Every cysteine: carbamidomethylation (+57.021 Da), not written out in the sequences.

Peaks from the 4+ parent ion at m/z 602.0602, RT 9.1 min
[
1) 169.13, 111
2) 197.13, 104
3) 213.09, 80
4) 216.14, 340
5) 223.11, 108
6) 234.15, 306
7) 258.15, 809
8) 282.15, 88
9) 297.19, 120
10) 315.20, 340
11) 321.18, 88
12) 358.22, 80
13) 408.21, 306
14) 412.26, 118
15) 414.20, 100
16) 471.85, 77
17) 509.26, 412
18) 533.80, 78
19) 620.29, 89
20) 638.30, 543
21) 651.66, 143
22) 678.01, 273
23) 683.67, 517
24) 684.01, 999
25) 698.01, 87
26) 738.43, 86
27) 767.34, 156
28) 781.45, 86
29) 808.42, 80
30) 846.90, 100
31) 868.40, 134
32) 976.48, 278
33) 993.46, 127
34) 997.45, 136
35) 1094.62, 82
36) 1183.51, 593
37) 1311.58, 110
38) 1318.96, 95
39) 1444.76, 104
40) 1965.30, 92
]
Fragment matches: 234.15 -> y2, 321.18 -> y3, 408.21 -> y4, 509.26 -> y5, 638.30 -> y6, 767.34 -> y7, 868.40 -> y8, 997.45 -> y9, 1183.51 -> y11, 1311.58 -> y12, 976.48 -> y18++, 683.67 -> y19+++, 258.15 -> b2, 1094.62 -> b10, 216.14 -> y2-H2O, 620.29 -> y6-H2O, 169.13 -> VP-CO internal, 197.13 -> VP internal, 282.15 -> PPS internal, 414.20 -> PSTQ internal, 684.01 -> y19+++ 13C
Candidate sequences:
1) [+42.0106]-SKVPPSTQVKKGEETEETSSSK, possible
2) SKVPPSTQVK[+42.0106]KGEETEETSSSK, unlikely
3) SKVPPSTQVKK[+42.0106]GEETEETSSSK, unlikely
Protein's organism: Homo sapiens
Measured neutral mass: 2404.212 Da

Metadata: Species: Homo sapiens. Sample conditions: method: trypsin digestion; ptm analysed: acetylation. The digesting enzyme was trypsin. These are HCD spectra.